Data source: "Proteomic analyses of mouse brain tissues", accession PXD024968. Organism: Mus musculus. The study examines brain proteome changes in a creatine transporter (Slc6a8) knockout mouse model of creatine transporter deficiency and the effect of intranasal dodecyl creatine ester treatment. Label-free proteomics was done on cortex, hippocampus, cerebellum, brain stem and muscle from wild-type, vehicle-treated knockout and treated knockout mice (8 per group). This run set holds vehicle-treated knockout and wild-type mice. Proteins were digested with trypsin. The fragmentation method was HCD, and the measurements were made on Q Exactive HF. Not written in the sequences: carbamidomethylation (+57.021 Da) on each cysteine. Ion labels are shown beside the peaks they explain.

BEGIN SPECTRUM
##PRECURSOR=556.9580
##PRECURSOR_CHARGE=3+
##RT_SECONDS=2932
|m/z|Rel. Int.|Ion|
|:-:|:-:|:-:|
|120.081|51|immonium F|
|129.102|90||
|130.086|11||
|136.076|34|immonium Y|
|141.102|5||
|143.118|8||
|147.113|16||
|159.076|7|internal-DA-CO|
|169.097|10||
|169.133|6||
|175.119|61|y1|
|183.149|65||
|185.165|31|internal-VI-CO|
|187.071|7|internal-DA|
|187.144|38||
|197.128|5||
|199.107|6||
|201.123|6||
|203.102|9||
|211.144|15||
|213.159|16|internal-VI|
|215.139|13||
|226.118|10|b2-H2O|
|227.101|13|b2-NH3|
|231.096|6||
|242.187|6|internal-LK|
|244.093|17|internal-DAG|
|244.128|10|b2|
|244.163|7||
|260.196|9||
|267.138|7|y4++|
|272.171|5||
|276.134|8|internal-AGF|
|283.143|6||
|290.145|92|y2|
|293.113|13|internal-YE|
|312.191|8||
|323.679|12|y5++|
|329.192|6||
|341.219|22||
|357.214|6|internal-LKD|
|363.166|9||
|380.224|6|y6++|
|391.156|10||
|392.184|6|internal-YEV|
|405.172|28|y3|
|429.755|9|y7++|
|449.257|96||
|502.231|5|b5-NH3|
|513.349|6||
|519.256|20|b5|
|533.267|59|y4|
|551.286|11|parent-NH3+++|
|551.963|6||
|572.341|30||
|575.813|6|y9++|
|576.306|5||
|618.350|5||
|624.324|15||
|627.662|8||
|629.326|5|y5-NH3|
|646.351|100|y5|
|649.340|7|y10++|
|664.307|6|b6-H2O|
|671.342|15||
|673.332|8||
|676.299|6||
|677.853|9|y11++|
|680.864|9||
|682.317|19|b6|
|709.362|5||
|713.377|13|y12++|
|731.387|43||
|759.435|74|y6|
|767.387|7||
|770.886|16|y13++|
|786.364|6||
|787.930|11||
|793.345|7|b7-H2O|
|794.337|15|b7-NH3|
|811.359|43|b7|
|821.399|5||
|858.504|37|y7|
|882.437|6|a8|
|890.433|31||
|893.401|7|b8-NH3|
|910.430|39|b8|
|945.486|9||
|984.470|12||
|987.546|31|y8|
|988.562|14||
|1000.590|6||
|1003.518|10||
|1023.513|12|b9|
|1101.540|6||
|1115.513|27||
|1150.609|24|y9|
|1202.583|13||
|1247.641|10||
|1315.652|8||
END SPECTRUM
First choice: KDAGFYEVILKDDR
Conf.: 0.99
Other contenders: nothing close
Molecular formula: C75H117N19O24; Calculated mass: 1667.8519 Da; Error: +0.2 ppm; Explained intensity: 55%; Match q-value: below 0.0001; Protein's organism: Mus musculus; Observed mass: 1667.852 Da; Order taken from the database: none